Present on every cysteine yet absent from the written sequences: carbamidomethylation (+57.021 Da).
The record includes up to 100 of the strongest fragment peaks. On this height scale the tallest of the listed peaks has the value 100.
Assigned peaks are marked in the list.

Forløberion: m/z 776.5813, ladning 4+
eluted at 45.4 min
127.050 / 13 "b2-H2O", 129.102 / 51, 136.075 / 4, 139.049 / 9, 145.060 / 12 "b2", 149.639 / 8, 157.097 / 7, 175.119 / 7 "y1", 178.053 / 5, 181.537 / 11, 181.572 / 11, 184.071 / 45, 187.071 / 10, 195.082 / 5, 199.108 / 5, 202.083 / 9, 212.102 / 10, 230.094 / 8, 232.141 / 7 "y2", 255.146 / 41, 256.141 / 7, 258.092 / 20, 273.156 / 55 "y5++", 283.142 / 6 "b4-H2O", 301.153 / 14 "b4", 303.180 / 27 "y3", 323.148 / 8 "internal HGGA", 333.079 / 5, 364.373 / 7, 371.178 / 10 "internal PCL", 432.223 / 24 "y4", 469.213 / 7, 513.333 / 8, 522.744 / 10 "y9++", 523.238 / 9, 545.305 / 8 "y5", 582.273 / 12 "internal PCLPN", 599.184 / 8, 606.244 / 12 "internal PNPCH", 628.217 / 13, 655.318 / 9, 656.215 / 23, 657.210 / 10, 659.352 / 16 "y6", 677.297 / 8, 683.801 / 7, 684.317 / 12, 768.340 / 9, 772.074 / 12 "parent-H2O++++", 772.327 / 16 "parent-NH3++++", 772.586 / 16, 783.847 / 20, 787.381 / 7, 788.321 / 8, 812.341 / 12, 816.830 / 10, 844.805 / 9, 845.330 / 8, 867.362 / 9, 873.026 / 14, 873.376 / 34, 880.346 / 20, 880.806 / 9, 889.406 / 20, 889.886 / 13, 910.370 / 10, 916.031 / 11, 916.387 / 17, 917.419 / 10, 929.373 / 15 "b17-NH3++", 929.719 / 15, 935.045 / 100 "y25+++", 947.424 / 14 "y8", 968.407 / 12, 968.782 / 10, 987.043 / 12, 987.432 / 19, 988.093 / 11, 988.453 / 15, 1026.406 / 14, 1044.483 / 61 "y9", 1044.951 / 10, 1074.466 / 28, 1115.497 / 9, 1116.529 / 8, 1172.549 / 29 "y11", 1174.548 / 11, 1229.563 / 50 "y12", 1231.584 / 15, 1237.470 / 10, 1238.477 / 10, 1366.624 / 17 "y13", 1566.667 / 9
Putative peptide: SGVGECGDHPCLPNPCHGGAPCQNLEAGR
Conf.: fairly confident, 90%
PTMs: only the fixed ones
Mass error: +1.5 ppm
Bonds covered: 13 of 28
Organism: Homo sapiens
Observed mass: 3102.296 Da
Cleavage: one end was not made by the enzyme

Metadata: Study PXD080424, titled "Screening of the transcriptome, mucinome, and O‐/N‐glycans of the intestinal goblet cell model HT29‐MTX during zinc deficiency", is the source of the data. The sample comes from Homo sapiens. Proteins were digested with trypsin. Which instrument and fragmentation? Orbitrap Eclipse and HCD.